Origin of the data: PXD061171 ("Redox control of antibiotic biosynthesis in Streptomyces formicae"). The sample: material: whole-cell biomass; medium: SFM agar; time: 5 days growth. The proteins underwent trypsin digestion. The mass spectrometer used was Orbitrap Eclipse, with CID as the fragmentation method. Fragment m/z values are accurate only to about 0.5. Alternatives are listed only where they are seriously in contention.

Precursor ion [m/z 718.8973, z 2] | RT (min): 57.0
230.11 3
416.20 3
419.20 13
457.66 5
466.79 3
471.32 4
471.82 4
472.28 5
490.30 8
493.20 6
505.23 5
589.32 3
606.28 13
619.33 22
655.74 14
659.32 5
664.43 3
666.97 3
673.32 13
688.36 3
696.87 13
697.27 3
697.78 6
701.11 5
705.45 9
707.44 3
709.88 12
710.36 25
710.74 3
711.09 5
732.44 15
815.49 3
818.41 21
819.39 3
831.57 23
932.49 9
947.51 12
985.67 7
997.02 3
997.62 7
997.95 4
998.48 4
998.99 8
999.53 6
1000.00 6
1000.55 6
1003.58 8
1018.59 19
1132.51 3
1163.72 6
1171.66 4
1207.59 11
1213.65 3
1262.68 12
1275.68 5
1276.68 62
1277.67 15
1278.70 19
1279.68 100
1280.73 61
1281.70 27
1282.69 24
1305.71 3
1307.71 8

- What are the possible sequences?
  [+304.2071]-NAELVTAC[+57.0215]VR
Conf.: 0.99

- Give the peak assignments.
  416.20,y3-H2O
419.20,b1
472.28,b2-H2O
490.30,b2
505.23,y4
589.32,y5-NH3
606.28,y5
619.33,b3
688.36,y6-NH3
705.45,y6
709.88,p-H2O 2+
732.44,b4
818.41,y7
819.39,y7 iso1
831.57,b5
932.49,b6
947.51,y8
985.67,b7-H2O
1003.58,b7
1018.59,y9
1163.72,b8
1262.68,b9

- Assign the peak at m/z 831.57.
  m/z 831.57 represents b5, namely the first 5 residues (NAELV), charge 1+.